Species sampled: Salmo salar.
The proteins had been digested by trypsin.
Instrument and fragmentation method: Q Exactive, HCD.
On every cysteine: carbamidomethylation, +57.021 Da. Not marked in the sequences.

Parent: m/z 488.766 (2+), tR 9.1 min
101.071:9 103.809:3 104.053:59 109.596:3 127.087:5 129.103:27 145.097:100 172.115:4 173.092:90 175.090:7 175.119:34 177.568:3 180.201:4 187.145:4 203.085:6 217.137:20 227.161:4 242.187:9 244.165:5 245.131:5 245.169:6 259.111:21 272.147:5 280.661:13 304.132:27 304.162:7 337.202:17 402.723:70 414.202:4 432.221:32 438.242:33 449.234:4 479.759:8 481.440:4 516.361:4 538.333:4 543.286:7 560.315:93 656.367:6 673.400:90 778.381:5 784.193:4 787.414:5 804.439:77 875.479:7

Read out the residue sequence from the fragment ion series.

Taking the precursor at m/z 488.766 with its charge of 2+, we get a neutral mass of 975.517 Da.

Reading from the C-terminal end, the y series starts at water plus a proton (19.018):
y1 175.119: +156.101 = R
y2 304.162: +129.043 = E
y3 432.221: +128.059 = Q
y4 560.315: +128.094 = K
y5 673.400: +113.085 = L/I
y6 804.439: +131.039 = M
y7 875.479: +71.040 = A
The whole peptide (MH+) lies 101.05 above the last y ion, matching T

b ions in order from the N-terminus, measured from a proton (1.007):
b2 173.092: +172.085 = a gap (could be A + T, in either order)
b3 304.132: +131.040 = M

The peptide comes out as TAMLKQER, calculated mass 975.517 Da. The mass differences alone cannot distinguish L from I.

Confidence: almost certain
Interpreted peaks: Q immonium at 101.071 | M immonium at 104.053 | a2 at 145.097 | b2 at 173.092 | internal AM-28 at 175.090 | y1 at 175.119 | internal AM at 203.085 | internal ML-28 at 217.137 | internal LK at 242.187 | internal ML at 245.131 | y4-17^2 at 272.147 | y4^2 at 280.661 | b3 at 304.132 | y2 at 304.162 | y5^2 at 337.202 | y6^2 at 402.723 | y3 at 432.221 | y7^2 at 438.242 | p-18^2 at 479.759 | y4-17 at 543.286 | y4 at 560.315 | y5-17 at 656.367 | y5 at 673.400 | y6-17 at 787.414 | y6 at 804.439 | y7 at 875.479